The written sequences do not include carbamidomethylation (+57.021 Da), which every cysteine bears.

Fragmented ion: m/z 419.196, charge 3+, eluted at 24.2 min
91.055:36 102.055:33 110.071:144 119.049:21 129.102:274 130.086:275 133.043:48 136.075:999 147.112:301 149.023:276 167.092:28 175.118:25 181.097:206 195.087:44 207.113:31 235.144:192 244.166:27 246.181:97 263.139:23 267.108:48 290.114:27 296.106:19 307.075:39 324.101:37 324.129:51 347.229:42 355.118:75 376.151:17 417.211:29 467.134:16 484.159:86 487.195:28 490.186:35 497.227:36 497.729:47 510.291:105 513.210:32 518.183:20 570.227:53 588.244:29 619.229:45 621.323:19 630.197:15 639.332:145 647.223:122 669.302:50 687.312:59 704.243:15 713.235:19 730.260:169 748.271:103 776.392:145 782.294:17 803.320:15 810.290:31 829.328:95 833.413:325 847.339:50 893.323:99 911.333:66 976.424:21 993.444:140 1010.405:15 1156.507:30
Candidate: VYCGHEYTVK
Estimated probability: 99%
Also possible: none
Elemental formula: C56H82N14O17S | Theoretical neutral mass: 1254.5703 Da | Bonds covered: 9 of 9 | Observed mass: 1254.566 Da | Residues whose order the peaks leave open: none
Annotation:
m/z 147.112: y1
m/z 246.181: y2
m/z 347.229: y3
m/z 510.291: y4
m/z 639.332: y5
m/z 776.392: y6
m/z 833.413: y7
m/z 417.211: y7++
m/z 993.444: y8
m/z 497.227: y8++
m/z 1156.507: y9
m/z 263.139: b2
m/z 1010.405: b8
m/z 129.102: y1-H2O
m/z 130.086: y1-NH3
m/z 621.323: y5-H2O
m/z 976.424: y8-NH3
m/z 235.144: a2
m/z 167.092: internal GH-CO
m/z 195.087: internal GH
m/z 267.108: internal HE
m/z 296.106: internal YC-CO
m/z 324.101: internal YC
m/z 324.129: internal GHE
m/z 355.118: internal CGH
m/z 484.159: internal CGHE
m/z 487.195: internal GHEY
m/z 518.183: internal YCGH
m/z 102.055: imm E
m/z 110.071: imm H
m/z 133.043: imm C(cam)
m/z 136.075: imm Y

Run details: The analysed material came from Schistosoma mansoni. The sample: material: esophageal fragment of adult worm; time: adult, 45 days after mouse infection. Digestion: trypsin. Data were collected on Q Exactive HF.